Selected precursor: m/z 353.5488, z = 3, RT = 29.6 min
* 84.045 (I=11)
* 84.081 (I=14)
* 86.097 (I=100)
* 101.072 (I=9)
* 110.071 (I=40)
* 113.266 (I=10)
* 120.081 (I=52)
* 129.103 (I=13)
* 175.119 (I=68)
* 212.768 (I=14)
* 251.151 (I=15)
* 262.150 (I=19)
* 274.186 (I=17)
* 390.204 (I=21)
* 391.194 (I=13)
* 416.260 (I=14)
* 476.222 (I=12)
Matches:
1) KVTINLQSR	high
Chemical formula: C45H83N15O14
Theoretical neutral mass: 1057.6244 Da
Precursor error: +0.2 ppm
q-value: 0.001
Observed mass: 1057.625 Da
Explained peaks:
y1: 175.119
y2: 262.150
y3: 390.204
imm(Q-NH3): 84.045
imm(K-NH3): 84.081
imm(L/I): 86.097
imm(Q): 101.072

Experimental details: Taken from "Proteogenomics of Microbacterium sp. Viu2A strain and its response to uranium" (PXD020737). The sample originates from Microbacterium sp. Conditions of this sample: strain: Viu2A. The protein sample was treated with trypsin for digestion. MS used: Q Exactive HF.